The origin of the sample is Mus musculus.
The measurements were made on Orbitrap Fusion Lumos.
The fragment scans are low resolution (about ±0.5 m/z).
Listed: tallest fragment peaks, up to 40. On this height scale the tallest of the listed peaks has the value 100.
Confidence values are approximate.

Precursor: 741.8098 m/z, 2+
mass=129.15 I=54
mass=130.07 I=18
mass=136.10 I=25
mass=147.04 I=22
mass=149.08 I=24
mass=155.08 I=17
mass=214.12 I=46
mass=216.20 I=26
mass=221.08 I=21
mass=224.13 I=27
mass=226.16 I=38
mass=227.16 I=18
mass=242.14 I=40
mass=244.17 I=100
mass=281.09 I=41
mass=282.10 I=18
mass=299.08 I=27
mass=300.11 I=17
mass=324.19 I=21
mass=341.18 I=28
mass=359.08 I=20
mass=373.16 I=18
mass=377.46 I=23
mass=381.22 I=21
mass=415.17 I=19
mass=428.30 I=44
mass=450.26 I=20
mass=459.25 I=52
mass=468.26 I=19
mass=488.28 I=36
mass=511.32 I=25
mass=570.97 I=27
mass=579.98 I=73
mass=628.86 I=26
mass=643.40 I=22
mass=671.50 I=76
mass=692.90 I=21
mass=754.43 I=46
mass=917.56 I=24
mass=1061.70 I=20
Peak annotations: 244.17: y(2)+ | 671.50: y(6)+ | 129.15: y(1)-H2O+ | 459.25: y(4)+ | 754.43: y(7)-H3PO4+ | 226.16: y(2)-H2O+ | 628.86: y(11)++ | 136.10: imm Y | 917.56: y(8)-H3PO4+ | 147.04: y(1)+ | 692.90: precursor-H3PO4++ | 324.19: b(3)+ | 381.22: b(4)+ | 1061.70: y(10)-H3PO4+ | 450.26: b(5)-H2O+ | 468.26: b(5)+
Candidates, best first: {"(pyro)-QDPGSYT(ph)PDSKPK": "fairly high, 95%", "(pyro)-QDPGS(ph)YTPDSKPK": "very low, 5%"}
The peaks do not settle the modification site.
Modifications: cyclisation to pyroglutamate on the N-terminus and phosphorylation on T7 | Monoisotopic mass: 1481.6076 Da | Precursor error: -1.7 ppm | Order taken from the database: Q1-D2, Y6-T7, P8-D9, S10-K11